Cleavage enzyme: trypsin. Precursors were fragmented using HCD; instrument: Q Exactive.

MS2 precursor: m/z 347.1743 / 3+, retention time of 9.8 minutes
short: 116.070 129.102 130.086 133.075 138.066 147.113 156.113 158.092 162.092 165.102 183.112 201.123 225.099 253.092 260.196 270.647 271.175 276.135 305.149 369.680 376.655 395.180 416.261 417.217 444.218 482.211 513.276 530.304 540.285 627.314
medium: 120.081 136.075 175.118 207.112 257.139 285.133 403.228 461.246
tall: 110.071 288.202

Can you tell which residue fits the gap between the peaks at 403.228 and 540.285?
Between the peaks lies a gap of 137.057, matching histidine (H), for which the residue mass is 137.059.

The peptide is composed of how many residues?
Peptide length = 8 residues.

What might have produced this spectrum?
HFQSHDIR
Assignment confidence: secure, 99%

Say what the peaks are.
- Imm-H, 110.071
- y2, 288.202
- Imm-F, 120.081
- y1, 175.118
- b2, 285.133
- y3, 403.228
- a2, 257.139
- y1-NH3, 158.092
- y5, 627.314
- b3-H2O, 395.180
- y4++, 270.647
- b4-H2O, 482.211
- int(HD), 253.092
- y2-NH3, 271.175
- y4, 540.285
- int(FQ), 276.135
- int(SH), 225.099
- b6++, 376.655
- y6-NH3++, 369.680